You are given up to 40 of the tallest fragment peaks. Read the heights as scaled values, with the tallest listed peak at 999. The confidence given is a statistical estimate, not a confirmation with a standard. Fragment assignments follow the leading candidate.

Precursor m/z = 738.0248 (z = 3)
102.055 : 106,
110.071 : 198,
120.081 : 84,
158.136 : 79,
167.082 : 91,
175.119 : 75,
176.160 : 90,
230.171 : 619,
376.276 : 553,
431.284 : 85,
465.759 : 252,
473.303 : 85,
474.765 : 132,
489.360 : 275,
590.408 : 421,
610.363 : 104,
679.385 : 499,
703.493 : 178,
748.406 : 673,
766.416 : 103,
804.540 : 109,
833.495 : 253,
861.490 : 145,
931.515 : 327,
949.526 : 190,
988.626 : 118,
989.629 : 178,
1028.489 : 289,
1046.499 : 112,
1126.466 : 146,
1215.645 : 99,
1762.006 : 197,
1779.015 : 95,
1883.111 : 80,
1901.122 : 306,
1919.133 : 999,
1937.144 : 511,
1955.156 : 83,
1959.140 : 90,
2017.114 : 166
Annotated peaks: y1 (376.276) | y2 (489.360) | y3 (590.408) | y4 (703.493) | y5 (804.540) | y7 (988.626) | b2 (473.303) | b3 (610.363) | b4-H3PO4 (679.385) | b7-H3PO4 (1126.466) | imm H (110.071) | whole tag (230.171)
Call: (+229.16)-SRHS(+79.97)S(+79.97)IS(+79.97)PSTLTLK(+229.16), 0.50; (+229.16)-SRHS(+79.97)SIS(+79.97)PS(+79.97)TLTLK(+229.16), 0.25; (+229.16)-SRHSS(+79.97)IS(+79.97)PS(+79.97)TLTLK(+229.16), 0.05
Taxon: Homo sapiens; Measured neutral mass: 2211.053 Da

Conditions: Organism: Homo sapiens. Experimental condition: strain: SPC2 induced pluripotent stem cell line; material: iPSC-derived alveolar epithelial type 2 cells; time: day 113 of differentiation; medium: CK+DCI medium, 3D Matrigel alveolospheres. Cleaved with trypsin. The data come from Q Exactive HF-X. These are deconvoluted peaks, so an ion of higher charge, the precursor included, can appear at its 1+ m/z.